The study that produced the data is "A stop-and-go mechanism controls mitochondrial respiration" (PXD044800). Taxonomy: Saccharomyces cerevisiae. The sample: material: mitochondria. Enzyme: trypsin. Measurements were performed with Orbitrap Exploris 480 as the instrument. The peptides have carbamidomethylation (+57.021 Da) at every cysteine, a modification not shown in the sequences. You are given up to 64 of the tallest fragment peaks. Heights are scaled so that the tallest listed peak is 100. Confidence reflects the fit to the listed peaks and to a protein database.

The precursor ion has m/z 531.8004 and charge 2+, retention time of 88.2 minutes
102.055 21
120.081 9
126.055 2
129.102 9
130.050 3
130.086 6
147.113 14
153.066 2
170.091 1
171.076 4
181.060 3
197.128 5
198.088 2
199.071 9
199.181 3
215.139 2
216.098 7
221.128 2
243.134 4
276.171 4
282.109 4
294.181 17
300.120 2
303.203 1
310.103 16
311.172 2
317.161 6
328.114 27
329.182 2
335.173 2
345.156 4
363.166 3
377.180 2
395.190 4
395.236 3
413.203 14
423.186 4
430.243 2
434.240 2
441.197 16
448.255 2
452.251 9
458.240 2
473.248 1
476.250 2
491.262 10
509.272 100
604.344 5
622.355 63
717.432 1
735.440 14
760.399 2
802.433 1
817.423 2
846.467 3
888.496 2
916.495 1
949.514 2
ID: ELLH[Oxidation]LFFK
ID confidence: 50%
Alternatives: NTPIKAGSFK, 10%
Ion assignments (top candidate): {"b(4)+": 509.272, "b(5)+": 622.355, "a(1)+": 102.055, "y(2)+": 294.181, "y(1)+": 147.113, "b(4)-H2O+": 491.262, "y(1)-H2O+": 129.102, "immonium F": 120.081, "y(1)-NH3+": 130.086, "b(5)-H2O+": 604.344, "b(2)+": 243.134, "y(2)-H2O+": 276.171, "a(2)+": 215.139, "a(7)+": 888.496, "b(7)+": 916.495}